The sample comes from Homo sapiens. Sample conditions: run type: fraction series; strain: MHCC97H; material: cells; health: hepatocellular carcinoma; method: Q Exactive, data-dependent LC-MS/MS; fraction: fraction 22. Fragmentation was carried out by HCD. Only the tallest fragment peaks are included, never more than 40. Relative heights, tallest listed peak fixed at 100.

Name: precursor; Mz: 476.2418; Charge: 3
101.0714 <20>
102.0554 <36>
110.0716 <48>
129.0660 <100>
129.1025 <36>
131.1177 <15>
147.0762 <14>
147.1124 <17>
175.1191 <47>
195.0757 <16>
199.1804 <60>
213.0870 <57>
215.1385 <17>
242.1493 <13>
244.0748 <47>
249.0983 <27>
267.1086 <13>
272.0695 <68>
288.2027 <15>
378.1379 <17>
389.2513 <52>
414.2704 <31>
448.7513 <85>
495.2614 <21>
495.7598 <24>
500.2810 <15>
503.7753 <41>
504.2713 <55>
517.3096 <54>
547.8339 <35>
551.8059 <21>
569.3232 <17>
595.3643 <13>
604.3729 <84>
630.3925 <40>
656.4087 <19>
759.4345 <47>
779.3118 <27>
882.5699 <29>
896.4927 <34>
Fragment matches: 448.75 y7^2; 272.07 b2-18; 504.27 y8-17^2; 517.31 y4; 389.25 y3; 110.07 immonium H; 175.12 y1; 759.43 y6; 503.78 y8-18^2; 630.39 y5; 102.06 a1; 896.49 y7; 249.10 internal-HE-18; 779.31 b6-18; 101.07 immonium Q; 569.32 y9^2; 215.14 internal-TI; 500.28 y4-17; 288.20 y2; 267.11 internal-HE; 242.15 internal-LQ
Best match: EC(+57.02)LQHELQTIR, 99%
Mods: carbamidomethylation on C2 | Explained intensity: 54% | Protein: Centromere protein F (CENPF, P49454) | Location: 1232-1242 | Organism: Homo sapiens | Order taken from the database: E1-C2, L3-Q4